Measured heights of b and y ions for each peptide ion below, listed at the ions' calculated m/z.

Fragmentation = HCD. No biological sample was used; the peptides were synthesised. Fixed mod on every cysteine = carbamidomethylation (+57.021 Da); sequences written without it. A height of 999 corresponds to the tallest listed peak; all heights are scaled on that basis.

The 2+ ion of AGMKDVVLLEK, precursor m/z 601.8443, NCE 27
147.113 333 y1
276.155 333 y2
388.201 95 b4
389.239 238 y3
407.728 48 b8++
464.270 95 b9++
472.295 238 y8++
502.324 143 y4
503.228 143 b5
537.815 190 y9++
566.326 333 y10++
601.392 999 y5
700.460 143 y6
701.365 238 b7
814.449 380 b8
815.487 666 y7
927.533 333 b9
943.582 238 y8
1056.576 190 b10

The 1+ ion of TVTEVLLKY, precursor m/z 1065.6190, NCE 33
201.123 360 b2
302.171 320 b3
310.176 470 y2
423.260 160 y3
431.214 999 b4
530.282 899 b5
536.344 150 y4
635.413 60 y5
643.366 310 b6

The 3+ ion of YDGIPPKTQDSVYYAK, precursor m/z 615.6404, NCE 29
147.113 50 y1
218.150 30 y2
279.098 90 b2
336.119 210 b3
381.213 20 y3
449.203 20 b4
544.277 20 y4
601.806 30 y10++
650.333 100 y11++
698.859 999 y12++
730.377 20 y6
771.404 20 b7
783.912 30 y14++
841.425 30 y15++
845.404 10 y7
1074.510 10 y9
1299.658 10 y11

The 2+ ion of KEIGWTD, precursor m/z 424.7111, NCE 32
134.045 999 y1
235.092 759 y2
258.145 240 b2
307.668 30 b5++
358.192 20 b6++
371.229 340 b3
428.250 220 b4
614.330 440 b5
715.377 110 b6

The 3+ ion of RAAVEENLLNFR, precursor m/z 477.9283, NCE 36
175.119 534 y1
299.183 205 b3
322.187 150 y2
398.251 588 b4
436.230 794 y3
442.235 14 b8++
527.294 630 b5
549.314 999 y4
629.333 55 b11++
638.338 55 y11++
656.336 465 b6
662.398 219 y5
770.379 643 b7
776.441 150 y6
883.463 96 b8
905.484 41 y7

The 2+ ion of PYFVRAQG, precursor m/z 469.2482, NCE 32
261.123 160 b2
275.135 10 y3
408.192 30 b3
431.236 60 y4
530.305 190 y5
663.361 10 b5
677.373 999 y6
840.436 799 y7

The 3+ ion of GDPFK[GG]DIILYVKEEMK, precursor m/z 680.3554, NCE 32
147.113 318 y1
173.056 159 b2
270.108 68 b3
278.153 454 y2
332.670 68 y5++
382.205 91 y6++
407.196 91 y3
463.736 250 y7++
500.759 45 b8++
520.278 295 y8++
536.238 250 y4
557.301 45 b9++
576.820 45 y9++
633.362 68 y10++
659.315 91 b5
664.333 590 y5
690.876 159 y11++
763.402 704 y6
774.342 91 b6
811.945 295 y12++
885.479 295 y13++
887.426 227 b7
926.465 999 y7
934.005 431 y14++
1000.510 136 b8
1039.549 636 y8
1152.633 182 y9
1265.717 45 y10
1380.744 68 y11

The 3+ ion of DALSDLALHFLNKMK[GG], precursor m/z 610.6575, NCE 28
187.071 210 b2
261.156 60 y1
300.155 100 b3
387.187 40 b4
392.196 20 y2
516.276 40 y7++
520.291 20 y3
608.337 70 y9++
634.334 40 y4
664.879 90 y10++
722.392 230 y11++
747.418 30 y5
765.909 999 y12++
822.451 350 y13++
894.487 50 y6
1031.546 50 y7

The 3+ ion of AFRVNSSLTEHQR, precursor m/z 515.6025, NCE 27
175.119 110 y1
219.113 20 b2
220.622 180 y3++
285.143 40 y4++
294.666 20 b5++
303.178 180 y2
335.667 360 y5++
338.182 50 b6++
375.214 30 b3
381.698 100 b7++
392.209 140 y6++
435.725 50 y7++
438.240 30 b8++
440.236 460 y3
474.282 30 b4
479.241 30 y8++
488.764 130 b9++
536.263 20 y9++
569.279 470 y4
585.797 20 y10++
588.325 90 b5
621.815 80 b11++
663.847 40 y11++
670.327 999 y5
675.357 120 b6
685.844 50 b12++
737.381 30 y12++
762.389 500 b7
783.411 180 y6
870.443 30 y7
875.473 250 b8
957.475 20 y8
976.521 60 b9
1105.564 90 b10